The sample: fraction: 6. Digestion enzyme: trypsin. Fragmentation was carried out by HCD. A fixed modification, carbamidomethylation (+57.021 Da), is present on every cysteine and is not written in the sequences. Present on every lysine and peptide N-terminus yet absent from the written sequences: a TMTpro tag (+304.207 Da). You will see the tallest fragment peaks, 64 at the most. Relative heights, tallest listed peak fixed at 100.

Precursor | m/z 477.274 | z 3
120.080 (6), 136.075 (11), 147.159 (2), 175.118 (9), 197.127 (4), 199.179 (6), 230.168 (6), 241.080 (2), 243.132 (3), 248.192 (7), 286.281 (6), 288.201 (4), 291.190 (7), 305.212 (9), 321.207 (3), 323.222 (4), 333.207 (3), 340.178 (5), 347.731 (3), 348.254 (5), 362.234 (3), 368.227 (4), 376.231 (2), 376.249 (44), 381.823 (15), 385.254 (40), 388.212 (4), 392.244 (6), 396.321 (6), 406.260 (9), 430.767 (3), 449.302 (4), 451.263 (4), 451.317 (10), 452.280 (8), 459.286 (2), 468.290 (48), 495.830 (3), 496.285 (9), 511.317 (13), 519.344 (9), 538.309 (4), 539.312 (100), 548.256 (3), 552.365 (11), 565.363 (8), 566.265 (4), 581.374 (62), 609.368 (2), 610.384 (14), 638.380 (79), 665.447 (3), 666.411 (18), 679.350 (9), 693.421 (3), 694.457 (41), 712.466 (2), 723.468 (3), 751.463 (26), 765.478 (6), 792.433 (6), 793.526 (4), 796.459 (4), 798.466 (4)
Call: AYVLIT[+79.9663]PLR - 0.99
Share of listed intensity explained: 72%
Bond coverage: 8 of 8
Measured neutral mass: 1428.800 Da
What each peak is: 175.12 -> y1, 288.20 -> y2, 385.25 -> y3, 566.27 -> y4, 679.35 -> y5, 340.18 -> y5++, 792.43 -> y6, 376.25 -> b1, 539.31 -> b2, 638.38 -> b3, 751.46 -> b4, 368.23 -> y3-NH3, 468.29 -> y4-H3PO4, 548.26 -> y4-H2O, 581.37 -> y5-H3PO4, 291.19 -> y5-H3PO4++, 694.46 -> y6-H3PO4, 347.73 -> y6-H3PO4++, 793.53 -> y7-H3PO4, 348.25 -> a1, 511.32 -> a2, 610.38 -> a3, 723.47 -> a4, 136.08 -> immonium Y, 305.21 -> tag ion